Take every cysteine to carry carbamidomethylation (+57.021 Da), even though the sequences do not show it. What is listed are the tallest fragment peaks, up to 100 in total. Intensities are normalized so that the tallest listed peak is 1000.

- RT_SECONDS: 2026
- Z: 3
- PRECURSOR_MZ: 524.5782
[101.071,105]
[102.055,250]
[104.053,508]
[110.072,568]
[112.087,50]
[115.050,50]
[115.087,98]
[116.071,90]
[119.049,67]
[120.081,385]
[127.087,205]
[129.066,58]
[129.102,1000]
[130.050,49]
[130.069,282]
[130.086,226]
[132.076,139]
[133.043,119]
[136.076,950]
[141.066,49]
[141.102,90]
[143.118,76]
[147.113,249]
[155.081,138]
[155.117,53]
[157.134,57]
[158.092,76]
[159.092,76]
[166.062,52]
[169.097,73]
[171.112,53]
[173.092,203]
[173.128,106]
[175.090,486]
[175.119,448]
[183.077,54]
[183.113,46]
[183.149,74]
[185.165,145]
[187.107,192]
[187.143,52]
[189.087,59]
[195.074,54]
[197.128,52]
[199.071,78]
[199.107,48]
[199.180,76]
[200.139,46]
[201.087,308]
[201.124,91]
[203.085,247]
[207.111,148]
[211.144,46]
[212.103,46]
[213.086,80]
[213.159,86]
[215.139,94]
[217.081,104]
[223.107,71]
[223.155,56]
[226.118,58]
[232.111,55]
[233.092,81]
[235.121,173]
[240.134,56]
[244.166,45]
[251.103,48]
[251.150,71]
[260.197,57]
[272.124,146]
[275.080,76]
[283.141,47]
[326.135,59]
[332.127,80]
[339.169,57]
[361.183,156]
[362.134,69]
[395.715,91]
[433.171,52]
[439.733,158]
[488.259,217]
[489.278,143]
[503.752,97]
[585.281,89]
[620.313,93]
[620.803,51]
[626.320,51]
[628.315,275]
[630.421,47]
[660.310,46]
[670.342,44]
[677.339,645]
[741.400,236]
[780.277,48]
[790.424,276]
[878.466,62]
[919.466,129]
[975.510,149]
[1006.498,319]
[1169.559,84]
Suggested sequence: MAEAYSEIGMKGER
Posterior probability: 99%
Formula: C65H106N18O23S2; Backbone bonds with an ion: 11 of 13; Protein: T-cell surface glycoprotein CD3 zeta chain (CD247, P20963); Taxon: Homo sapiens; Order taken from the database: M1-A2, G12-E13
Interpreted peaks:
102.055,E immonium
104.053,M immonium
112.087,R-NH3 immonium
136.076,Y immonium
158.092,y(1)-NH3
175.090,a(2)
175.119,y(1)
203.085,b(2)
272.124,internal-AEA
332.127,b(3)
339.169,y(6)^2+
361.183,y(3)
395.715,y(7)^2+
489.278,y(4)
503.752,y(9)^2+
585.281,y(10)^2+
620.313,y(5)
620.803,y(11)^2+
660.310,y(6)-NH3
677.339,y(6)
790.424,y(7)
919.466,y(8)
1006.498,y(9)
1169.559,y(10)

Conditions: The sample material stems from Homo sapiens. Protease used: trypsin. MS2 fragmentation method: HCD.